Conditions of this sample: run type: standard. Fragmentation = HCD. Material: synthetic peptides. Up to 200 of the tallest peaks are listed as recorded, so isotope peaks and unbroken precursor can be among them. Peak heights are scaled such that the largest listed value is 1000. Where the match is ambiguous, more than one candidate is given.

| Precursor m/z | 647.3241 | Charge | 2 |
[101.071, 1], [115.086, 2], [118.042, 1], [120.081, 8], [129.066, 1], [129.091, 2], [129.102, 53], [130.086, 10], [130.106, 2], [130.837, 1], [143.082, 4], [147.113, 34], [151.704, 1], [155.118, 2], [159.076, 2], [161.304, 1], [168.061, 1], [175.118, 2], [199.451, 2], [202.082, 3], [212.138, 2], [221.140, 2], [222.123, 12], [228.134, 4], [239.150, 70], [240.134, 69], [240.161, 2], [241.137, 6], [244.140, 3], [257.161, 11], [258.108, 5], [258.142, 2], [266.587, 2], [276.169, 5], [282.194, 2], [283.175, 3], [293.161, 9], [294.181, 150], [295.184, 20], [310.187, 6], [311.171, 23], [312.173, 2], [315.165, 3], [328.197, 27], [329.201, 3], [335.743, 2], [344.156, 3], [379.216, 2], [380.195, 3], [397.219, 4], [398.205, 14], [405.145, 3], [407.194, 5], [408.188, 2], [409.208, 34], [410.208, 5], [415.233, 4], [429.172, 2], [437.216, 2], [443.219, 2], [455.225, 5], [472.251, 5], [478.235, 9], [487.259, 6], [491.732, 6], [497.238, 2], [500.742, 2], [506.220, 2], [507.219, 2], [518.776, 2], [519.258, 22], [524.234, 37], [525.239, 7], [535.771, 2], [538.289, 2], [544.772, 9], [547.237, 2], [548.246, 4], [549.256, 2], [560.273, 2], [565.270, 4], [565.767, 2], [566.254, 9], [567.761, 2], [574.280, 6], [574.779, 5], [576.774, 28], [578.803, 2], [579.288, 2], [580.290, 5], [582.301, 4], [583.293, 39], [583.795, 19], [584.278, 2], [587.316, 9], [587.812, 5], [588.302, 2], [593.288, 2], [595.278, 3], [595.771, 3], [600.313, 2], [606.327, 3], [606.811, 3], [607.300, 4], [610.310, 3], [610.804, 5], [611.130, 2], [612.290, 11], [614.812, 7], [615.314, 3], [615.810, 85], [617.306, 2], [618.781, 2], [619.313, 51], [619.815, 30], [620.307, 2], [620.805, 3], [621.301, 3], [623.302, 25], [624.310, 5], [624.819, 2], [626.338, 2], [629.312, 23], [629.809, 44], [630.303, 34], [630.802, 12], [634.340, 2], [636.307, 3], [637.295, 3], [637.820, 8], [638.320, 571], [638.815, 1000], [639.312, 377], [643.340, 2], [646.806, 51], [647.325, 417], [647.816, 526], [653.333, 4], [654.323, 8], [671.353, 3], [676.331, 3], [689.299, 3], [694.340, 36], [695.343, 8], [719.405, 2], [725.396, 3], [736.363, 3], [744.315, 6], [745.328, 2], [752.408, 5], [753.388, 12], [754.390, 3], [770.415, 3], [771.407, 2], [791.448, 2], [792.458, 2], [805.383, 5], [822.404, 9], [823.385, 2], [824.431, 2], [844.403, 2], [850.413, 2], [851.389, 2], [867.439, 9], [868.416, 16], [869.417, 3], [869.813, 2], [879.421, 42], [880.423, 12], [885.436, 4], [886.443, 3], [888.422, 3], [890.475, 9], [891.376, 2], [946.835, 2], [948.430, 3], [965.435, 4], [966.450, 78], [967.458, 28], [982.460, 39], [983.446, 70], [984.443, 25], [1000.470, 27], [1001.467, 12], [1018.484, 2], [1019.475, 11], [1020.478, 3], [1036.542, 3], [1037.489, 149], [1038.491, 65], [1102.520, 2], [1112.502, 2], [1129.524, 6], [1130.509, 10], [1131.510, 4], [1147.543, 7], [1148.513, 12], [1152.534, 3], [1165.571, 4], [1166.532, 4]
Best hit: QKASGQAVDDFK (near certain)
PTMs: none
Calculated monoisotopic mass: 1292.6361 Da
Precursor error: -1.9 ppm
Observed mass: 1292.634 Da
Residues whose order the peaks leave open: none
Peak annotations: 101.071 is a1, 120.081 is imm(F), 129.102 is y1-H2O, 130.086 is y1-NH3, 130.106 is y1-H2O iso1, 147.113 is y1, 159.076 is int. AS, 239.150 is b2-H2O, 240.134 is b2-NH3, 241.137 is b2-NH3 iso1, 257.161 is b2, 276.169 is y2-H2O, 294.181 is y2, 295.184 is y2 iso1, 310.187 is b3-H2O, 311.171 is b3-NH3, 312.173 is b3-NH3 iso1, 328.197 is b3, 329.201 is b3 iso1, 344.156 is int. ASGQ, 397.219 is b4-H2O, 398.205 is b4-NH3, 409.208 is y3, 410.208 is y3 iso1, 415.233 is b4, 455.225 is b5-NH3, 472.251 is b5, 491.732 is b10-H2O(2+), 500.742 is b10(2+), 506.220 is y4-H2O, 524.234 is y4, 525.239 is y4 iso1, 565.270 is b11-H2O(2+), 565.767 is b11-H2O(2+) iso1, 582.301 is b6-H2O, 583.293 is y11(2+), 583.795 is y11(2+) iso1, 600.313 is b6, 623.302 is y5, 624.310 is y5 iso1, 638.320 is p-H2O(2+), 638.815 is p-NH3(2+), 639.312 is p-NH3(2+) iso1, 647.325 is p(2+), 653.333 is b7-H2O, 654.323 is b7-NH3, 671.353 is b7, 676.331 is y6-H2O, 694.340 is y6, 695.343 is y6 iso1, 752.408 is b8-H2O, 753.388 is b8-NH3, 754.390 is b8-NH3 iso1, 770.415 is b8, 822.404 is y7, 867.439 is b9-H2O, 868.416 is b9-NH3, 869.417 is b9-NH3 iso1, 879.421 is y8, 880.423 is y8 iso1, 885.436 is b9, 886.443 is b9 iso1, 966.450 is y9, 967.458 is y9 iso1, 982.460 is b10-H2O, 983.446 is b10-NH3, 984.443 is b10-NH3 iso1, 1000.470 is b10, 1001.467 is b10 iso1, 1019.475 is y10-H2O, 1020.478 is y10-H2O iso1, 1037.489 is y10, 1038.491 is y10 iso1, 1129.524 is b11-H2O, 1130.509 is b11-NH3, 1131.510 is b11-NH3 iso1, 1147.543 is b11